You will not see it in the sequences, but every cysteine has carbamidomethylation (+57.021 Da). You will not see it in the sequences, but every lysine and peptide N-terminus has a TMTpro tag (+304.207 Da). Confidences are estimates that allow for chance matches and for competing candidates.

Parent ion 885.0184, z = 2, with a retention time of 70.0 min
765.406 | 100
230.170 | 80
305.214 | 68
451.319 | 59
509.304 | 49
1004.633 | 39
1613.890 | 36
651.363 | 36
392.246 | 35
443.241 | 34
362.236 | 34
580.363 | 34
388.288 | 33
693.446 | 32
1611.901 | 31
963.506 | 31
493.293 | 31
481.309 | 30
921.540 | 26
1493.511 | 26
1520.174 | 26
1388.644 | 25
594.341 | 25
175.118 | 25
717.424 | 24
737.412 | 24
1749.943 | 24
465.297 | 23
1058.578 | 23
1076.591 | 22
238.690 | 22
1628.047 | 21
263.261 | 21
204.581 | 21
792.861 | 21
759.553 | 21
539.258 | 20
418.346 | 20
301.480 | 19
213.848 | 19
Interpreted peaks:
y1: 451.319
y2: 580.363
y3: 693.446
y6: 1004.633
b1: 392.246
b2: 493.293
b3: 594.341
b4: 651.363
b5: 765.406
b7: 963.506
b8: 1076.591
b8-18: 1058.578
a2: 465.297
a5: 737.412
whole tag: 305.214
Candidate: STTGNPTLLEK
Conf.: confident
Modified residues: only the fixed ones | Theoretical neutral mass: 1768.0228 Da | Error: -0.3 ppm | Intensity explained: 45% | Organism: Mus musculus | Precursor neutral mass: 1768.022 Da

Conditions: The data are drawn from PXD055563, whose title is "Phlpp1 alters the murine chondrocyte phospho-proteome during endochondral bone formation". The origin of the sample is Mus musculus. Sample conditions: material: chondrocytes; extract: total protein (unenriched); fraction: 07. The protease here was trypsin. MS used: Orbitrap Fusion Lumos.